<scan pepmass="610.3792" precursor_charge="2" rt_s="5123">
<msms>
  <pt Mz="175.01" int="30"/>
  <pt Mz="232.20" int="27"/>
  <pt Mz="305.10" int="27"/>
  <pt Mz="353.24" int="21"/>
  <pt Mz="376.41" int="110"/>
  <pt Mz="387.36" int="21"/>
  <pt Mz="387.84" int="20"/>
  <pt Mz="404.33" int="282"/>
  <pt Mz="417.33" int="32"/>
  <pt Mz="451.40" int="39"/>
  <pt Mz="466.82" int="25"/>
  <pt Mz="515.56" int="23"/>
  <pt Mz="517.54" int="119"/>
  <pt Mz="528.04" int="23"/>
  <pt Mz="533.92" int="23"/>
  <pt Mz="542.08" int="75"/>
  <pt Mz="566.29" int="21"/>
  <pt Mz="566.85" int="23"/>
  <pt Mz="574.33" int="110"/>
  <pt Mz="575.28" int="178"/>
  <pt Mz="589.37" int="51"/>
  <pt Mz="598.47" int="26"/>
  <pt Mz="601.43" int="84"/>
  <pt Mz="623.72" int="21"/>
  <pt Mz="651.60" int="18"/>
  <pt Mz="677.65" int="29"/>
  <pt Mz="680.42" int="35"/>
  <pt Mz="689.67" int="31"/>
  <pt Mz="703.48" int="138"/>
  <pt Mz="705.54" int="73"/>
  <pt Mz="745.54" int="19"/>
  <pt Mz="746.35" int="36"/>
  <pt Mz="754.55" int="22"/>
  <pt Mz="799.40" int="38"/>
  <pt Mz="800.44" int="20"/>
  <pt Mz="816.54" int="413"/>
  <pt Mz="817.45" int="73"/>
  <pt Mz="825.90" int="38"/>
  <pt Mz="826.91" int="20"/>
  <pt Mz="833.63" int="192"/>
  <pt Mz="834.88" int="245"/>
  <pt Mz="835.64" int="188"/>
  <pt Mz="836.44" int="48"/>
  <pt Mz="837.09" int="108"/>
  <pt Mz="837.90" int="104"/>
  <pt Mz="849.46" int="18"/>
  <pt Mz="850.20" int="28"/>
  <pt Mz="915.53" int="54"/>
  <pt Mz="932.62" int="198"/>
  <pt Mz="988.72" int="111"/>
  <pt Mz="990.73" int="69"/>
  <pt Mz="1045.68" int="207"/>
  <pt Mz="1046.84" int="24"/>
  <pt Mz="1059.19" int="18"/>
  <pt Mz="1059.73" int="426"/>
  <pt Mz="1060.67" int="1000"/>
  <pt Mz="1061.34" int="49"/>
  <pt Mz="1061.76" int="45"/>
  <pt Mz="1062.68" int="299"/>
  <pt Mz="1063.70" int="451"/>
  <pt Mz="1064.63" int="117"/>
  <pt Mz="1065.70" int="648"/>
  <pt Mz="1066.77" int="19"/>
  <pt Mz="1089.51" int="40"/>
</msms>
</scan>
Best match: [+304.2071]-VLGMQVLR (99%)
PTMs: a TMTpro tag on the N-terminus | Formula: C48[13C]7H99N13[15N]2O13S | Cleavages seen: 7 of 7 | Peptide ends: one end was not made by the enzyme | Stretches of unproven order: none
Ions assigned: y(7) 816.54, b(1) 404.33, b(7) 1045.68, b(6) 932.62, b(5) 833.63, y(6) 703.48, b(2) 517.54, a(1) 376.41, b(3) 574.33, parent-H2O^2 601.43, b(4) 705.54, y(7) isotope 817.45, b(6)-NH3 915.53, b(7) isotope 1046.84, y(3) 387.36

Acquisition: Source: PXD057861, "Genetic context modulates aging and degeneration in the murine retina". Sample organism: Mus musculus. Recorded for this sample: material: retina; mixed conditions: nine mouse strains at 4, 12 and 18 months, both sexes, plus pooled carrier channel. Enzyme used for proteolysis: trypsin. The instrument in this experiment was Orbitrap Eclipse; ions were fragmented by CID. Fragments were measured at unit resolution, so match them within 0.5 m/z.